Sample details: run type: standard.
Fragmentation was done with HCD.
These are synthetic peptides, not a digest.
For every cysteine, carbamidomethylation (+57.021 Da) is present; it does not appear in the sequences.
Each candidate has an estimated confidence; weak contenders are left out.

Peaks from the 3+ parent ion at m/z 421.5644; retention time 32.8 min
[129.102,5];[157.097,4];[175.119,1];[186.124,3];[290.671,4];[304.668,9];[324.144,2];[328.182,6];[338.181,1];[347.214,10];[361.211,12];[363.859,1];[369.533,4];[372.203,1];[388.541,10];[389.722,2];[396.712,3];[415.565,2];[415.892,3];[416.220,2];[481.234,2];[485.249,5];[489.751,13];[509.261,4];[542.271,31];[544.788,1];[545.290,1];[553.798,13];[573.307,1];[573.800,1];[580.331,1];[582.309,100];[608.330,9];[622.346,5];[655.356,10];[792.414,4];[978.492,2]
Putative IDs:
1. VGKWHLGFYR (near certain)
Modified residues: none
Elemental formula: C62H87N17O12
Calculated monoisotopic mass: 1261.6720 Da
Error: -0.5 ppm
Ions assigned: 129.102 -> a2; 157.097 -> b2; 175.119 -> y1; 186.124 -> internal-GK; 304.668 -> b5^2; 324.144 -> internal-WH; 328.182 -> y5^2; 338.181 -> y2; 361.211 -> b6^2; 369.533 -> y8^3; 372.203 -> internal-GKW; 388.541 -> y9^3; 389.722 -> b7^2; 396.712 -> y6^2; 415.565 -> precursor-18^3; 415.892 -> precursor-17^3; 481.234 -> y7-17^2; 485.249 -> y3; 489.751 -> y7^2; 509.261 -> internal-GKWH; 542.271 -> y4; 544.788 -> b9^2; 545.290 -> y8-17^2; 553.798 -> y8^2; 573.800 -> y9-17^2; 580.331 -> a5; 582.309 -> y9^2; 608.330 -> b5; 655.356 -> y5; 792.414 -> y6; 978.492 -> y7